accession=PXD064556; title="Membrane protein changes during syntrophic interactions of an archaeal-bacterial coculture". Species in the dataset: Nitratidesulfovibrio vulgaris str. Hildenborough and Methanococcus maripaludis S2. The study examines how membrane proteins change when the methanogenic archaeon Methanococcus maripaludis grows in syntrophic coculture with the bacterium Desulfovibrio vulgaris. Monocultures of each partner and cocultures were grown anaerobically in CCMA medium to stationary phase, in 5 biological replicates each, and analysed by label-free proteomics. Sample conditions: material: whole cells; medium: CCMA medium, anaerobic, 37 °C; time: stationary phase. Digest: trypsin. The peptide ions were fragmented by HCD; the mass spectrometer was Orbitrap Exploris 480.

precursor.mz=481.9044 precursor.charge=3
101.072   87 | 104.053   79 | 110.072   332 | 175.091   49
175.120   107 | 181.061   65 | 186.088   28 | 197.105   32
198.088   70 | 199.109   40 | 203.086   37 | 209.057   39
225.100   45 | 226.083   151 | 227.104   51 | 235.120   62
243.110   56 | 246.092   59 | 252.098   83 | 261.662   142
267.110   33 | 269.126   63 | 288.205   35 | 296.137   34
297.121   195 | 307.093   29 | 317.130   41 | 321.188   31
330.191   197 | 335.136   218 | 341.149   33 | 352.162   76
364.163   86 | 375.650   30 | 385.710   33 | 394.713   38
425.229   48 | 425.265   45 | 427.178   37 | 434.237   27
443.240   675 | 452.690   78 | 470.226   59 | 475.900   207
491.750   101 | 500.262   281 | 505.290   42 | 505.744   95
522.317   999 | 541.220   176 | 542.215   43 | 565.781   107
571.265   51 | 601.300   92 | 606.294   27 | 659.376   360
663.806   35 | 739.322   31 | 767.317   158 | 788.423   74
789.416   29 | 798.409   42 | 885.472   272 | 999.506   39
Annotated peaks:
- 101.072: a1
- 104.053: imm M
- 110.072: imm H
- 175.091: internal AM-CO
- 175.120: y1
- 186.088: internal NA
- 199.109: internal PE-CO
- 203.086: internal AM
- 225.100: b2-H2O
- 226.083: b2-NH3
- 227.104: internal PE
- 235.120: internal HP
- 243.110: b2
- 246.092: internal MN
- 261.662: y4²⁺
- 267.110: internal EH
- 288.205: y2
- 296.137: b3-H2O
- 297.121: b3-NH3
- 317.130: internal NAM
- 330.191: y5²⁺
- 341.149: internal NPE
- 364.163: internal PEH
- 385.710: y6-H2O²⁺
- 394.713: y6²⁺
- 425.265: y3
- 427.178: b4-H2O
- 434.237: y7-H2O²⁺
- 443.240: y7²⁺
- 452.690: b8-H2O²⁺
- 475.900: p-H2O³⁺
- 491.750: y8-NH3²⁺
- 500.262: y8²⁺
- 505.290: y4-NH3
- 522.317: y4
- 541.220: b5-H2O
- 565.781: y9²⁺
- 601.300: y10²⁺
- 659.376: y5
- 767.317: b7-H2O
- 788.423: y6
- 885.472: y7
- 999.506: y8
Peptide: QNAMNPEHPHIR [99%]
Modifications: none
Calculated mass: 1442.6837 Da
Precursor mass error: +5.3 ppm
Share of listed intensity explained: 83%
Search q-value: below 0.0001
Protein's organism: Nitratidesulfovibrio vulgaris